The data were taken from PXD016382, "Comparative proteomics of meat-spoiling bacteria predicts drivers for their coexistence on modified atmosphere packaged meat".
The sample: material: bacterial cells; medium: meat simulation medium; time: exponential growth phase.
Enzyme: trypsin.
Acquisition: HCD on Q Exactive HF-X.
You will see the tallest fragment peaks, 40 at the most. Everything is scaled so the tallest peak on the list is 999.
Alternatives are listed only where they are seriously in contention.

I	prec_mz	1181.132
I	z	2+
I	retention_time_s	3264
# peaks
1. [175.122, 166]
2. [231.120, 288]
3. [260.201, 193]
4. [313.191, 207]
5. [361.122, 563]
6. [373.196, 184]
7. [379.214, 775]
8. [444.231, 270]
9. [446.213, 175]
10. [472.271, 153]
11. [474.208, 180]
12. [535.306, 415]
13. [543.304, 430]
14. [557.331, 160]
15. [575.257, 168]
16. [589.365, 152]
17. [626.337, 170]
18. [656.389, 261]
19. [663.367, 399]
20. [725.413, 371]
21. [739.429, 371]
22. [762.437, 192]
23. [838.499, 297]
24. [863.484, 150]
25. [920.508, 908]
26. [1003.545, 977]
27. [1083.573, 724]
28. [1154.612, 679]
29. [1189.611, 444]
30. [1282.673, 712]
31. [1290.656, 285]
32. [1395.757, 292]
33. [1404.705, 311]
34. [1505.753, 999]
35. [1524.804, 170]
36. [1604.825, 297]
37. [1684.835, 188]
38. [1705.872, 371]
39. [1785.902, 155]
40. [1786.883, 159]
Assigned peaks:
| m/z | ion |
|---|---|
| 260.201 | y(2) |
| 589.365 | y(5) |
| 1003.545 | y(9) |
| 1189.611 | y(11) |
| 1290.656 | y(12) |
| 1404.705 | y(13) |
| 1505.753 | y(14) |
| 1604.825 | y(15) |
| 1705.872 | y(16) |
| 231.120 | b(2) |
| 472.271 | b(4) |
| 543.304 | b(5) |
| 656.389 | b(6) |
| 739.429 | b(7)-H2O |
| 838.499 | b(8)-H2O |
| 313.191 | int LQA |
| 373.196 | int MLQ |
| 444.231 | int MLQA |
Match: VMLQALTVTNTGEPTTDETVLK
Assignment confidence: confident
Modifications: none | Calculated monoisotopic mass: 2360.2145 Da | Matched intensity: 45% | Bond coverage: 12 of 21 | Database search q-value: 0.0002 | Residues whose order the peaks leave open: V1-M2, L3-Q4, G12-E13, P14-D17, E18-V20, L21-K22